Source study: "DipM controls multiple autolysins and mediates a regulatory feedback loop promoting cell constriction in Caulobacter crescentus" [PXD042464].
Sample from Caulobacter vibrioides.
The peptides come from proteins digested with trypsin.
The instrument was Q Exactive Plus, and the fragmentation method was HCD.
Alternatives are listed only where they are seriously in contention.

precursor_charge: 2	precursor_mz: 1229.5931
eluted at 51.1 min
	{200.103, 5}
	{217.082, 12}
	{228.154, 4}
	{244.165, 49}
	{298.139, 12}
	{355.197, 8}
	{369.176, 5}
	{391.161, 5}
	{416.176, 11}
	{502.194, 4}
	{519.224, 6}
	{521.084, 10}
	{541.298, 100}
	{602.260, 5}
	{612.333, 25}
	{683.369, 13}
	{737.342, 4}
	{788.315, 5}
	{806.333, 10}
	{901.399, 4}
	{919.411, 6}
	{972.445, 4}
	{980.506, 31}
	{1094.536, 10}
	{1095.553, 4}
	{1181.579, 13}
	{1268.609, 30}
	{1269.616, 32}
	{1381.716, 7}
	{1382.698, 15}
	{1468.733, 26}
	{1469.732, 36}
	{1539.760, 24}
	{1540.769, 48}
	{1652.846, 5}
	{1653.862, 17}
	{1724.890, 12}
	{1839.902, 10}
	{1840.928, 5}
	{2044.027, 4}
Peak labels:
y2 +PK 244.17
y5 +PAE 541.30
y6 +A 612.33
y7 +A 683.37
y10 +PEA 980.51
y11 +N 1094.54
y12 +S 1181.58
y13 +S 1268.61
y15 +SL 1468.73
y16 +A 1539.76
y17 +L 1652.85
b2 +TD 217.08
b4 +AQ 416.18
b8 806.33
b9 +L 919.41
y3-H2O 355.20
b6-H2O 602.26
b8-H2O 788.32
b9-H2O 901.40
b10-H2O 972.45
AQ internal 200.10
PEA internal 298.14
PEAA internal 369.18
GFDA internal 391.16
y13 M+1 1269.62
y15 M+1 1469.73
Hits:
- TDAQGFDALASLSSNPEAAAPAEPK [secure, 99%]
PTMs: none | Elemental formula: C105H164N28O40 | Theoretical neutral mass: 2457.1660 Da | Bonds covered: 13 of 24 | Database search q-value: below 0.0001 | Protein's organism: Caulobacter vibrioides